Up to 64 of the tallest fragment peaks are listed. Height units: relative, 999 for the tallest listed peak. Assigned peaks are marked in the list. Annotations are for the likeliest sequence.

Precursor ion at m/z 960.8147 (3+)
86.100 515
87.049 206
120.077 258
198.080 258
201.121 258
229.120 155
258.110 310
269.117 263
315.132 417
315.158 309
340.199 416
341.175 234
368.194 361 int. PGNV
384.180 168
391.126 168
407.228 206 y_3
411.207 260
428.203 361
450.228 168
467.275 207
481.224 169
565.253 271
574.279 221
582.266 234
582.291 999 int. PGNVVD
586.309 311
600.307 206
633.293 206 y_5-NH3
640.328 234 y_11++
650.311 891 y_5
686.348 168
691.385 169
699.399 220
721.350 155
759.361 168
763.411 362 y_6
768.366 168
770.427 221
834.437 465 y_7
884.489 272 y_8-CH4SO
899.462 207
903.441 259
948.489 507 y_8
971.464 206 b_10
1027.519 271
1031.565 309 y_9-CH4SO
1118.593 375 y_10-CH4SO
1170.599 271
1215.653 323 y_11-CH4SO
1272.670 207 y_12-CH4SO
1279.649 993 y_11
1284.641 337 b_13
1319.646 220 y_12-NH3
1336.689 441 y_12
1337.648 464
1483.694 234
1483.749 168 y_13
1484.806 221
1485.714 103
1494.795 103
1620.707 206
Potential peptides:
1) AWGLSSTPGNVVDIFGPSFNAINEM[Oxidation]IK (0.90)
PTMs: oxidation on M25
Elemental formula: C130H198N32O40S
Theoretical neutral mass: 2879.4164 Da
Error: +2.0 ppm
Bond coverage: 10 of 26
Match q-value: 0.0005
Observed mass: 2879.422 Da

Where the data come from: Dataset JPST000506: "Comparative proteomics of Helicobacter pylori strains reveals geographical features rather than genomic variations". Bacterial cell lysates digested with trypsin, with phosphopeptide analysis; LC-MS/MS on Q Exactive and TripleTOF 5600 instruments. Conditions of this sample: organism: Helicobacter pylori. Digestion protease: trypsin.